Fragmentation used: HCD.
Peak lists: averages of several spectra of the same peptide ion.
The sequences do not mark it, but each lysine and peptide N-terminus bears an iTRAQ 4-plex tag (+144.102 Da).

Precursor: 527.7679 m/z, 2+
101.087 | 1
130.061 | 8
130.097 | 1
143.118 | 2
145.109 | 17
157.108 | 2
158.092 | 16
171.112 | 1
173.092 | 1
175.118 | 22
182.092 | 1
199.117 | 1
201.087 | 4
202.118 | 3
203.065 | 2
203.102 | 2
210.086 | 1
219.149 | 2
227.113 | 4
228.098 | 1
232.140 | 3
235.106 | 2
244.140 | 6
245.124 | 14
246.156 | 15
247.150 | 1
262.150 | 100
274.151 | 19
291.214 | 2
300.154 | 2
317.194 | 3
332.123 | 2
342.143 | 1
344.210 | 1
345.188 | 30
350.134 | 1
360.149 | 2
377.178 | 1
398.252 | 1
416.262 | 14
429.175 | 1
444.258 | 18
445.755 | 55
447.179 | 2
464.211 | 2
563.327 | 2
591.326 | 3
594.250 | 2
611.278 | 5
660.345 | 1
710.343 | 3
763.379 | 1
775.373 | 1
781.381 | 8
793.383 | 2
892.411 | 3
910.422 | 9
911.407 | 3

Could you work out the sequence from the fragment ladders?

Precursor m/z 527.7679, charge 2+, neutral mass 1053.521 Da.

From a start of water plus a proton (19.018), the y ions read from the C-terminal end:
y1 175.118: +156.100 = R
y2 262.150: +87.032 = S
y3 377.178: +115.028 = D
y4 464.211: +87.033 = S
y5 611.278: +147.067 = F
y6 710.343: +99.065 = V
y7 781.381: +71.038 = A
Remaining mass between the last y ion and MH+: 273.15 = E with the terminal +144.10

b series, N-terminal residue first, counted from a proton (1.007):
b1 274.151: +273.144 = E with the terminal +144.10
b2 345.188: +71.037 = A
b3 444.258: +99.070 = V
b4 591.326: +147.068 = F
b6 793.383: +202.057 = a gap that fits D + S (order open)
End of the b ladder to MH+ - H2O: 243.13 = a gap that fits R + S (order open)

The spectrum matches EAVFSDSR, whose calculated mass is 1053.521 Da.

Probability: 99%
Peak annotations:
internal AV-CO 143.118
intact tag 145.109
y1-H2O 157.108
y1-NH3 158.092
internal AV 171.112
y1 175.118
internal SD 203.065
internal FS 235.106
y2-H2O 244.140
y2-NH3 245.124
a1 246.156
y2 262.150
b1 274.151
a2 317.194
internal FSD-H2O 332.123
b2 345.188
internal FSD 350.134
y3-NH3 360.149
y3 377.178
a3 416.262
b3 444.258
y4-NH3 447.179
y4 464.211
a4 563.327
b4 591.326
y5-NH3 594.250
y5 611.278
b5-H2O 660.345
y6 710.343
y7-H2O 763.379
b6-H2O 775.373
y7 781.381
b6 793.383